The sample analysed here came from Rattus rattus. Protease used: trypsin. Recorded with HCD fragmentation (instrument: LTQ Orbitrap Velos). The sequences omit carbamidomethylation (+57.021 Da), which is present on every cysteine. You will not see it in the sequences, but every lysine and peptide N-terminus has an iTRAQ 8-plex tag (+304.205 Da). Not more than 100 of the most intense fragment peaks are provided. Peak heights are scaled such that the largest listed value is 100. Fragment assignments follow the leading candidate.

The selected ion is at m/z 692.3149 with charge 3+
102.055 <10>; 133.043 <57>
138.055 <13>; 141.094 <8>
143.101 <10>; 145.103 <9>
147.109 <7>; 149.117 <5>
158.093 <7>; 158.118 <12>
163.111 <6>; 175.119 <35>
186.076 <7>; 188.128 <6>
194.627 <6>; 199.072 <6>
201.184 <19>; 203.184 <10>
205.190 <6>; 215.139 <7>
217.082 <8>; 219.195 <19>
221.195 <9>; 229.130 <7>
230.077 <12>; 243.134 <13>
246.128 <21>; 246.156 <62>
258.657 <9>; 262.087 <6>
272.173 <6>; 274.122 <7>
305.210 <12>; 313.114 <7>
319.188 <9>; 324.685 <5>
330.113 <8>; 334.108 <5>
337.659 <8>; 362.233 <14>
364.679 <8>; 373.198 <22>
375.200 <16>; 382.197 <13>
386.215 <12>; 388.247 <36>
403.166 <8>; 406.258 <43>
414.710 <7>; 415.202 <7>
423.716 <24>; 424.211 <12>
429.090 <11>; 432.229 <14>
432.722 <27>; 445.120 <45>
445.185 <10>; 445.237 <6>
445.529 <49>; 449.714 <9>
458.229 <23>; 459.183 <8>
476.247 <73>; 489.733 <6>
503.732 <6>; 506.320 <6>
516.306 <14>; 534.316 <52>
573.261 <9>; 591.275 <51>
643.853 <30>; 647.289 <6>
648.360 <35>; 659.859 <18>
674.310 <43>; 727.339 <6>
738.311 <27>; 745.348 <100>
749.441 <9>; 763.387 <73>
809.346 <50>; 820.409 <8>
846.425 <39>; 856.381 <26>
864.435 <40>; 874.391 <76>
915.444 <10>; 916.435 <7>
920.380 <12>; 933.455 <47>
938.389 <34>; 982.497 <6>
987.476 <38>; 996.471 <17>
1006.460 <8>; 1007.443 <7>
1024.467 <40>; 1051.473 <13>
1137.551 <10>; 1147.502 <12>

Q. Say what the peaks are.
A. y7-64 (745.348) | y8-64 (874.391) | y4 (476.247) | b4 (763.387) | y2 (246.156) | imm C(cam) (133.043) | b2 (534.316) | y5 (591.275) | y7 (809.346) | b1 (406.258) | y6-64 (674.310) | b5 (864.435) | b6 (1024.467) | b5-18 (846.425) | y9-64 (987.476) | b3 (648.360) | y1 (175.119) | y8 (938.389) | y6 (738.311) | y4-18 (458.229) | int CL-28 (246.128) | a6 (996.471) | y3 (375.200) | b2-18 (516.306) | y9 (1051.473) | int LE (243.134) | cleaved tag (305.210) | int ND (230.077) | y8-18 (920.380) | y10-64 (1147.502) | imm E (102.055) | b7 (1137.551) | y5-18 (573.261) | int DT (217.082) | int CLE (403.166) | b6-18 (1006.460) | int QNDT (459.183) | y2-17 (229.130) | int LE-28 (215.139) | int CL (274.122) | b6-17 (1007.443) | y1-17 (158.093) | int TC (262.087) | int DT-18 (199.072) | a2 (506.320) | int AM[Oxidation]D (334.108)

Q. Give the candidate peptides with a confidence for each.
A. TQNDTCLEAM[Oxidation]DTEAR (99%)